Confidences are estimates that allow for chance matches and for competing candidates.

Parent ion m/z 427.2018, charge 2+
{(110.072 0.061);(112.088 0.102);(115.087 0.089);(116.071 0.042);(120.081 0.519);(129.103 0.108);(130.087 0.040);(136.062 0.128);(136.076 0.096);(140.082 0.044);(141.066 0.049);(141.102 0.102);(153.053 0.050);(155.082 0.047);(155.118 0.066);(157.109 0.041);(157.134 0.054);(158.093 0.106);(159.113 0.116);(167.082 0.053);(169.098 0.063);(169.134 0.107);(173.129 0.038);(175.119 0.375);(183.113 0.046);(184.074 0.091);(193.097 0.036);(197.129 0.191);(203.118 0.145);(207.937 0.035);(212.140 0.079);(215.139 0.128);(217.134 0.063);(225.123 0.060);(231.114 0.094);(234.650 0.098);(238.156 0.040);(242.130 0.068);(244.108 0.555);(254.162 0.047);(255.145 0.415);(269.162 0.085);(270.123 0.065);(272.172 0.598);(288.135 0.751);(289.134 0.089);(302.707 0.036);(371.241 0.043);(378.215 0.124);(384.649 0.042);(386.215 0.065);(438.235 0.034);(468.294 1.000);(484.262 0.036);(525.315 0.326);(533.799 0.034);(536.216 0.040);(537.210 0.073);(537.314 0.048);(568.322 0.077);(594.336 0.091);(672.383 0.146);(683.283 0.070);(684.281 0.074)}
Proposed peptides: {"T[Phospho]FGPVPR": "99%"}
PTMs: phosphorylation on T1
Molecular formula: C36H57N10O12P
Theoretical neutral mass: 852.3895 Da
Precursor error: -0.5 ppm
Intensity explained: 60%
Cleavages seen: 6 of 6
Neutral mass: 852.389 Da
Peak annotations: 112.088 imm R-NH3; 120.081 imm F; 155.082 GP internal; 157.109 y1-H2O; 158.093 y1-NH3; 169.134 PV-CO internal; 175.119 y1; 197.129 PV internal; 231.114 b2-H3PO4; 234.650 y4^2+; 254.162 y2-H2O; 255.145 y2-NH3; 272.172 y2; 288.135 b3-H3PO4; 289.134 b3-H3PO4 13C; 371.241 y3; 378.215 p-H3PO4^2+; 468.294 y4; 525.315 y5; 672.383 y6

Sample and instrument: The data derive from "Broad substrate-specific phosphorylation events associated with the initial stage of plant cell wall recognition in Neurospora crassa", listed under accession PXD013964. The analysed material came from Neurospora crassa. Experimental condition: strain: FGSC 2489; genotype: wild type; medium: Vogel's salts, pre-grown on 2% sucrose; treatment: D-xylose; dose: 2 mM; time: 2 minute; extract: IMAC phosphopeptide enrichment. Acquisition instrument: Q Exactive.